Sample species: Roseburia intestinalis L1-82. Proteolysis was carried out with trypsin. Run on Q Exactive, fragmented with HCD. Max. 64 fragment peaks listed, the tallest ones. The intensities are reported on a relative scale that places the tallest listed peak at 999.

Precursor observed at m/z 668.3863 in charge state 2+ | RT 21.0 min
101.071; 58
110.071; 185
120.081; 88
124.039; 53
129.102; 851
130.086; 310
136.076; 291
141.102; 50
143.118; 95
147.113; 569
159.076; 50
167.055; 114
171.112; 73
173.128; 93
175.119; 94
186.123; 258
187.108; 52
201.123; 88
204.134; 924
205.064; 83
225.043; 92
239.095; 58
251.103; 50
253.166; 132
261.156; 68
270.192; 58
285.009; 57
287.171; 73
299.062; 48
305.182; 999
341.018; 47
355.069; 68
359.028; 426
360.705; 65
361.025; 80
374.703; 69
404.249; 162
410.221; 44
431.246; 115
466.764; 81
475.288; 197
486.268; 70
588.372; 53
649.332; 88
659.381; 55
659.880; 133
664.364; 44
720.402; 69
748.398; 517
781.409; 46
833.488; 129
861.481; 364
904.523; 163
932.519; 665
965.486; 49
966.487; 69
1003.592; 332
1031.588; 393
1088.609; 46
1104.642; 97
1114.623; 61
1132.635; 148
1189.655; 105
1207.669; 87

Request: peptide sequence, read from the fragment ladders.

Precursor m/z 668.3863 at 2+ works out to 1334.758 Da neutral mass.

y ladder from the C-terminus, baseline water + proton = 19.018:
y1 147.113: +128.095 = K
y2 204.134: +57.021 = G
y3 305.182: +101.048 = T
y4 404.249: +99.067 = V
y5 475.288: +71.039 = A
y6 588.372: +113.084 = L/I
Whole peptide (MH+) minus the last y ion: 747.39 = unidentified residues

Beginning at a proton (1.007), read the b ions from the N-terminus:
b2 270.192: +269.185 = possibly L/I + R (order not shown)
b4 486.268: +216.076 = possibly D + T, or E + S (order not shown)
b5 649.332: +163.064 = Y
b6 748.398: +99.066 = V
b7 861.481: +113.083 = L/I
b8 932.519: +71.038 = A
b9 1031.588: +99.069 = V
b10 1132.635: +101.047 = T
b11 1189.655: +57.020 = G
What remains between the final b ion and the whole peptide (MH+, less water)? 128.10 = K

These steps get as far as [269.185][216.076]YVLAVTGK, leaving the gaps open. Mass does not tell L from I, so L stands for either.

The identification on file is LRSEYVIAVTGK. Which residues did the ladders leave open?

- LR: calculated 269.185, observed 269.185
- SE: calculated 216.075, observed 216.076
Whole peptide: calculated 1334.756 Da, measured 1334.758.

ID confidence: near certain
Assignments:
129.10 → y1-H2O
130.09 → y1-NH3
136.08 → imm Y
143.12 → internal AV-CO
147.11 → y1
159.08 → internal TG
171.11 → internal AV
173.13 → internal VT-CO
186.12 → y2-H2O
187.11 → y2-NH3
201.12 → internal VT
204.13 → y2
253.17 → b2-NH3
270.19 → b2
287.17 → y3-H2O
305.18 → y3
374.70 → b6++
404.25 → y4
431.25 → b7++
466.76 → b8++
475.29 → y5
486.27 → b4
588.37 → y6
649.33 → b5
659.38 → precursor-H2O++
720.40 → a6
748.40 → b6
833.49 → a7
861.48 → b7
904.52 → a8
932.52 → b8
1003.59 → a9
1031.59 → b9
1104.64 → a10
1114.62 → b10-H2O
1132.64 → b10
1189.66 → b11